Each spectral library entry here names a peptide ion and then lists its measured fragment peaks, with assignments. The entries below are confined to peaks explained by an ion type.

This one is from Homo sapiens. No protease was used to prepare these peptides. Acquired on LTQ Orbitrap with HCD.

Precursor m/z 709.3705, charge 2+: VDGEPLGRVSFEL
120.080	7	immonium F
132.101	4	y_1
187.071	9	GE internal
187.107	8	a_2
215.102	18	b_2
243.133	12	y_2-H2O
272.123	20	b_3
277.117	3	FE internal
302.097	10	DGE internal
373.170	13	a_4
401.165	8	b_4
509.289	14	y_9(2+)
807.433	15	y_7
824.422	3	b_8
920.518	7	y_8
999.557	4	y_9-H2O
1010.526	3	b_10
1017.568	100	y_9
1129.597	3	a_11
1157.581	4	b_11
1203.633	13	y_11
1318.659	8	y_12
Probability correct: 99%

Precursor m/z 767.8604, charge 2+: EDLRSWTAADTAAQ
130.049	55	y_1-NH3
147.076	100	y_1
173.091	16	TA internal
201.086	20	y_2-NH3
218.113	79	y_2
359.155	14	TAAD internal
471.224	15	b_8-H2O(2+)
515.750	13	b_9(2+)
614.781	25	b_11-H2O(2+)
623.786	24	b_11(2+)
888.420	20	b_7
959.453	40	b_8
1002.497	16	a_9
1030.491	38	b_9
1145.515	58	b_10
1228.549	14	b_11-H2O
1246.567	26	b_11
1289.609	30	a_12
1317.599	45	b_12
1360.644	31	a_13
1388.636	55	b_13
Probability correct: 98%